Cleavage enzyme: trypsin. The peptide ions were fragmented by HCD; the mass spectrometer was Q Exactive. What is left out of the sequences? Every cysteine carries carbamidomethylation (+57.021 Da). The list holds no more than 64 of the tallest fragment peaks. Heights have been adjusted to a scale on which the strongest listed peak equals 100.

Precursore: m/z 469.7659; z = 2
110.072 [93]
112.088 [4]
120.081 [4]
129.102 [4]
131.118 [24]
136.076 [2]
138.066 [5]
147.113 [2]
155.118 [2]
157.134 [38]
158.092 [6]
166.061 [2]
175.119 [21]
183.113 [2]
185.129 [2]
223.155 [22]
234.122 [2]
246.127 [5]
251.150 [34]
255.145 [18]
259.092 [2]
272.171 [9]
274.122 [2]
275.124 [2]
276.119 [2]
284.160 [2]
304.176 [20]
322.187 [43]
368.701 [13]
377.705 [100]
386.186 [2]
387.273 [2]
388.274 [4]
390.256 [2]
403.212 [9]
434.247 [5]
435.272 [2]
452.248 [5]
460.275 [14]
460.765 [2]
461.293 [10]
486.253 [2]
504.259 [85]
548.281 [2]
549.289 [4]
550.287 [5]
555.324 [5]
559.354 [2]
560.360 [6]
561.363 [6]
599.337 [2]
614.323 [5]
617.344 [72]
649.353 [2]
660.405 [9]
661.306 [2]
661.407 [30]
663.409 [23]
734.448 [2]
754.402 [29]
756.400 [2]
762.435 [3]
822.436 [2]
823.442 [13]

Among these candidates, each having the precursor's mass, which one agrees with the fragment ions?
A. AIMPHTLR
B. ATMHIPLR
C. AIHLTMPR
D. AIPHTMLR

C, i.e. AIHLTMPR. The number of matched b and y ions is 6 for A, 2 for B, 11 for C and 5 for D.

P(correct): 0.99
Annotation: imm. H 110.072, imm. R-17 112.088, a2 157.134, y1-17 158.092, y1 175.119, b2 185.129, int. IH-28 223.155, int. IH 251.150, y2-17 255.145, y2 272.171, b3-18 304.176, b3 322.187, y6-18^2 368.701, y6^2 377.705, y3-17 386.186, y3 403.212, y7^2 434.247, b4 435.272, parent-18^2 460.765, y4-18 486.253, y4 504.259, y5-18 599.337, y5 617.344, b6-18 649.353, y6 754.402